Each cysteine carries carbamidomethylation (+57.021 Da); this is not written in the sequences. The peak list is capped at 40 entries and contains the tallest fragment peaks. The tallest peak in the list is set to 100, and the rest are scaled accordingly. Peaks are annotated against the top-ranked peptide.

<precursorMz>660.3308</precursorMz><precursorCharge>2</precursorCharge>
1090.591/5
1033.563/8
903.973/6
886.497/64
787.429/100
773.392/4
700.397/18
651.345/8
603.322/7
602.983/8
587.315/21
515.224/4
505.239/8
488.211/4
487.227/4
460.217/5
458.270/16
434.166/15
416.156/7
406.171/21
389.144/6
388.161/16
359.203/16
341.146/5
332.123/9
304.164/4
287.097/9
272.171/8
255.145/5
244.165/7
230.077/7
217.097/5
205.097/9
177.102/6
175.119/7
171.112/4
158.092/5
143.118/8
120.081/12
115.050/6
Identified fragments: y1 +R 175.119, y2 +P 272.171, y3 +S 359.203, y4 +V 458.270, y5 +E 587.315, y6 +L 700.397, y7 +S 787.429, y8 +V 886.497, y9 +F 1033.563, y10 +G 1090.591, b2 +GG 115.050, b3 +D 230.077, b4 +G 287.097, b5 +F 434.166, y1-NH3 158.092, y2-NH3 255.145, b5-H2O 416.156, b6-H2O 515.224, a5 406.171, internal GF-CO 177.102, internal GF 205.097, internal GFV 304.164, imm F 120.081
Top hit: GGDGFVSLEVSPR
Estimated confidence: firm
Other contenders: -
Molecular formula: C57H90N16O20
Theoretical neutral mass: 1318.6517 Da
Precursor mass error: -3.5 ppm
Bonds covered: 11 of 12
Neutral mass: 1318.647 Da
Residues whose order the peaks leave open: none

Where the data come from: Organism: Marchantia polymorpha. Sample details: run type: fraction series; material: thallus with rhizoids; pooled conditions: Tak-1, Tak-2, Mpfer-1, Mpmri-1; extract: strong cation exchange fractionation; fraction: SCX fraction 7. Proteolysis was carried out with trypsin. Measured on Q Exactive Plus (HCD).